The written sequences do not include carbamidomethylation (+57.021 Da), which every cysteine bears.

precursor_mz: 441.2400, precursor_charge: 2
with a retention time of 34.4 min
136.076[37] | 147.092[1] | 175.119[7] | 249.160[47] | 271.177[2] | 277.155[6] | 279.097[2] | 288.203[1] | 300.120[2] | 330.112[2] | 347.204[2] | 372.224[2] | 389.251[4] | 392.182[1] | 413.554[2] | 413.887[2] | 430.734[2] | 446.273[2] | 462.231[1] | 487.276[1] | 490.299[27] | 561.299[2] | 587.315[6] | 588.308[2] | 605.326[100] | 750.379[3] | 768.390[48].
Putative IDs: {"LYDTTLR": 0.99}
Chemical formula: C39H64N10O13
Calculated monoisotopic mass: 880.4654 Da
Mass error: +0.0 ppm
Share of listed intensity explained: 93%
Bond coverage: 6 of 6
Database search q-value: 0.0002
Species: Dehalococcoides mccartyi
Neutral mass: 880.465 Da
Peak assignments:
136.076 imm. Y
175.119 y_1
249.160 a_2
271.177 y_2-NH3
277.155 b_2
279.097 internal YD
288.203 y_2
372.224 y_3-NH3
389.251 y_3
392.182 b_3
490.299 y_4
587.315 y_5-H2O
605.326 y_5
750.379 y_6-H2O
768.390 y_6

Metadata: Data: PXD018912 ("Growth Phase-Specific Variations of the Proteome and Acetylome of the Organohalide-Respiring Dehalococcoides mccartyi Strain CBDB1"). Material from Dehalococcoides mccartyi CBDB1 was analysed. Conditions of this sample: strain: CBDB1; material: cells; medium: carbonate-buffered synthetic medium with acetate, hydrogen and 1,2,3-trichlorobenzene. The peptides result from digestion with trypsin.